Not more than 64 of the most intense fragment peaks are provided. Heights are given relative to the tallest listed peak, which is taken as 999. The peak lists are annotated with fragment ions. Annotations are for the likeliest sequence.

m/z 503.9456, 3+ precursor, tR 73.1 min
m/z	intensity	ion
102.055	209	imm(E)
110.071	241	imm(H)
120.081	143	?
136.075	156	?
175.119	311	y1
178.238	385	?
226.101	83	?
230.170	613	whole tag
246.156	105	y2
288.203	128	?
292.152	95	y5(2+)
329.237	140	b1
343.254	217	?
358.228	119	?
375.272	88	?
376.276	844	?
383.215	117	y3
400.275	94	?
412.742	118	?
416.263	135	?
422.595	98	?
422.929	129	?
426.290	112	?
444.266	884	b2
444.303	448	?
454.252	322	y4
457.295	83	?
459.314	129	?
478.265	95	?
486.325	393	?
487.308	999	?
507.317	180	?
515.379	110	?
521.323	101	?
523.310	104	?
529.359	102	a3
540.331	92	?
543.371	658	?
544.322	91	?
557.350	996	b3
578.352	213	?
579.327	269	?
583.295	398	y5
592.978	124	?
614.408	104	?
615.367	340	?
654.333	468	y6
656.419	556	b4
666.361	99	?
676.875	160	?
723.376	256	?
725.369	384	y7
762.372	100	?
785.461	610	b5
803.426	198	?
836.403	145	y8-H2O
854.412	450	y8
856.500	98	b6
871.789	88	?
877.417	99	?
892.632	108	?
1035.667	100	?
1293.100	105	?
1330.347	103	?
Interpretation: [TMT6plex]-VDLVEAAEAHAR (confidence 0.99)
Formula: C62[13C]4H109N18[15N]O21
Precursor mass error: -0.0 ppm
Matched intensity: 45%
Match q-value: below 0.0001
From protein: Laminin subunit alpha 5 (LAMA5, A0ABI7WF80)
Protein positions: 2479-2490
Taxon: Felis catus
Measured neutral mass: 1508.815 Da
Order not fixed by the main ion series: none

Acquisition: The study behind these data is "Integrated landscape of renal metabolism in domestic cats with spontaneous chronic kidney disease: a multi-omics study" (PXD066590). Organism(s): Felis catus. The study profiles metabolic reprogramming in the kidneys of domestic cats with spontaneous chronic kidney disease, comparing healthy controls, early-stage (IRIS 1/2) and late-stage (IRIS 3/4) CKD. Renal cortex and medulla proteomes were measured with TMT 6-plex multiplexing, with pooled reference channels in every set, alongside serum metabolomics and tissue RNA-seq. Conditions of this sample: material: kidney medulla. The proteins were cleaved with trypsin. The peptides were measured on Orbitrap Fusion Lumos.